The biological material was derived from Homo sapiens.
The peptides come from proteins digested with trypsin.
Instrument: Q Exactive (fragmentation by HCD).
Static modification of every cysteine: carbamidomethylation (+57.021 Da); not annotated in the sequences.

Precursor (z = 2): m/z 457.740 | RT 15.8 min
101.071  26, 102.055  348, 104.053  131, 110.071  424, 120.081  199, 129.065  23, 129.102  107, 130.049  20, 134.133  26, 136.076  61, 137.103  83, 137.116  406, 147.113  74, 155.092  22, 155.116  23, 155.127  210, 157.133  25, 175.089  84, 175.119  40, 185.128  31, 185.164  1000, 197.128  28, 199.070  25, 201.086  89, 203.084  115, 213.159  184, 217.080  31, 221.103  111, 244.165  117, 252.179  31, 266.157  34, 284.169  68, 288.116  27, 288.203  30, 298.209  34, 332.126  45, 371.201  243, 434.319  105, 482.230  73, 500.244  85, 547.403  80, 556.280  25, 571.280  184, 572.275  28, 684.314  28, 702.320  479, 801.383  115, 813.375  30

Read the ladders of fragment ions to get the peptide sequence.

The 2+ precursor at m/z 457.740 corresponds to a neutral mass of 913.465 Da.

y ladder from the C-terminus, baseline water + proton = 19.018:
y1 155.127: +136.109 = K(+8.01)
y2 284.169: +129.042 = E
y3 371.201: +87.032 = S
y4 500.244: +129.043 = E
y5 571.280: +71.036 = A
y6 702.320: +131.040 = M
y7 801.383: +99.063 = V
From the last y ion to the whole peptide (MH+): 113.09 = L/I

Calculated mass 913.467 Da; matched peptide LVMAESEK[Label:13C(6)15N(2)]. The mass differences alone cannot distinguish L from I.

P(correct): 99%
Peak labels: 102.06 [imm(E)], 104.05 [imm(M)], 137.12 [y1-18], 155.13 [y1], 175.09 [int(MA-28)], 185.16 [a2], 199.07 [int(ES-18)], 201.09 [int(AE)], 203.08 [int(MA)], 213.16 [b2], 217.08 [int(ES)], 266.16 [y2-18], 284.17 [y2], 288.12 [int(AES)], 332.13 [int(MAE)], 371.20 [y3], 482.23 [y4-18], 500.24 [y4], 571.28 [y5], 684.31 [y6-18], 702.32 [y6], 801.38 [y7]